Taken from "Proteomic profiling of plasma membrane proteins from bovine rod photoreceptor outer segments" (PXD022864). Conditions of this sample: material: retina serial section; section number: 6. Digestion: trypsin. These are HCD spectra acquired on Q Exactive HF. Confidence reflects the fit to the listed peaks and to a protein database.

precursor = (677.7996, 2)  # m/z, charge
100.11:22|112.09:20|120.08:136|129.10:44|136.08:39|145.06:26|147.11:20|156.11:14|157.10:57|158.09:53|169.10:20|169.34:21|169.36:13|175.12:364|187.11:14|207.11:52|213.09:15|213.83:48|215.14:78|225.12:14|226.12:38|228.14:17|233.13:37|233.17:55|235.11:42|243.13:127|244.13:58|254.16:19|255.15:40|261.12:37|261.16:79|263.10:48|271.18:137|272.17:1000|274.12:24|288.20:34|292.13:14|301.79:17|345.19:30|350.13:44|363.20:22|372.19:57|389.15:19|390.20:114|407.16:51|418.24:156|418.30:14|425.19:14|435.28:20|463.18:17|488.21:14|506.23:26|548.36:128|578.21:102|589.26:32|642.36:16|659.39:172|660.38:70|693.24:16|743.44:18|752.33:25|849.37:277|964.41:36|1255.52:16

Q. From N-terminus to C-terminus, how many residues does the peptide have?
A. 12 residues long.

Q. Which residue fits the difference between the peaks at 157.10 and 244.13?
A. Observed 87.03, residue mass 87.03, matched to serine (S).

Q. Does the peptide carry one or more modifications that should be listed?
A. None to report.

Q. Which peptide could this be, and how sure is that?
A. VGSFDPYSDDPR
Posterior probability: 99%

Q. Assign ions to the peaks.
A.
mz,ion
112.09,imm R-17
120.08,imm F
129.10,a2
136.08,imm Y
145.06,int(GS)
157.10,b2
158.09,y1-17
175.12,y1
207.11,int(SF-28)
213.09,int(DP)
226.12,b3-18
233.13,int(PY-28)
235.11,int(SF)
244.13,b3
254.16,y2-18
255.15,y2-17
261.12,int(PY)
263.10,int(FD)
272.17,y2
274.12,int(GSF-18)
292.13,int(GSF)
350.13,int(SFD)
407.16,int(GSFD)
425.19,y7^2
463.18,int(DPYS)
488.21,b5-18
506.23,b5
578.21,int(PYSDD)
589.26,y5
752.33,y6
849.37,y7
964.41,y8
1255.52,y11

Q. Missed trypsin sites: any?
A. Count: 0.

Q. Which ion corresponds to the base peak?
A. m/z 272.17 is y2: the last 2 residues (PR), charge 1+.

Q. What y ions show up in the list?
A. y1, y2, y5, y6, y7, y8 and y11.